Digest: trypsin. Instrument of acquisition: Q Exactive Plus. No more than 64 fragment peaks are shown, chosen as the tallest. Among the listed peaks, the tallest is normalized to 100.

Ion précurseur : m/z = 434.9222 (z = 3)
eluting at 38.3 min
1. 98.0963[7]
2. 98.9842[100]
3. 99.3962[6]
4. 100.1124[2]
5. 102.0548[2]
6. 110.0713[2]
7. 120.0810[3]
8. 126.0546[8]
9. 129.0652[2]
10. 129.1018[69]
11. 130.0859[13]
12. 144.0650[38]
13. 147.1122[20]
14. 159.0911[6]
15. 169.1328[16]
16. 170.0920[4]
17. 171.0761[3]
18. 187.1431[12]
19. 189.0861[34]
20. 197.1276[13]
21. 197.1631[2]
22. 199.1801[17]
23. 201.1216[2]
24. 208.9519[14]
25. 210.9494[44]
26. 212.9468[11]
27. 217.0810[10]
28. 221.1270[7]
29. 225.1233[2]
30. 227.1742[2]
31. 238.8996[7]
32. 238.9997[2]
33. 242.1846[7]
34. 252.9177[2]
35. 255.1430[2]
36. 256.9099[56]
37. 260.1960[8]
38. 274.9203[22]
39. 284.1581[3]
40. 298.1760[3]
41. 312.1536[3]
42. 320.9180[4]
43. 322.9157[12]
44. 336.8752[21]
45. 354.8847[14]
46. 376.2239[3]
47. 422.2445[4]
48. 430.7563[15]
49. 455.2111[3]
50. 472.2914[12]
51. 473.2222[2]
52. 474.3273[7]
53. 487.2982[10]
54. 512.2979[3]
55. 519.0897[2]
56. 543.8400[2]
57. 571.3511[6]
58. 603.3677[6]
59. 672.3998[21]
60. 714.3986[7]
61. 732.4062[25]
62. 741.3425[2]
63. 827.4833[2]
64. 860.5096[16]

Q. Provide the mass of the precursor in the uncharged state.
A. The m/z less the proton mass (1.00728), all multiplied by 3, is 1301.745 Da.

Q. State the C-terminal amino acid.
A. Lysine (K)

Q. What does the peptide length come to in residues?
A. 11 amino acid residues.

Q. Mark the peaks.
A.
y1 +K: 147.1122
y2 +L: 260.1960
y3^2 +L: 187.1431
y4 +T: 474.3273
y5 +E: 603.3677
y6 +E: 732.4062
y7 +K: 860.5096
y7^2: 430.7563
y8^2 +L: 487.2982
y9^2 +I: 543.8400
b2 +DT: 217.0810
y1-H2O: 129.1018
y1-NH3: 130.0859
y2-H2O: 242.1846
y6-H2O: 714.3986
y7-NH3^2: 422.2445
b3-H2O: 312.1536
a2: 189.0861
EETL internal: 473.2222
imm(E): 102.0548

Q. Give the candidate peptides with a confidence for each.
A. DTILKEETLLK
Assignment confidence: firm

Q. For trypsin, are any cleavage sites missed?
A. After K5; 1 in total.

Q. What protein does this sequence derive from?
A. ADP-sugar pyrophosphatase (nudt5.L, Q6IND3), residues 16 to 26.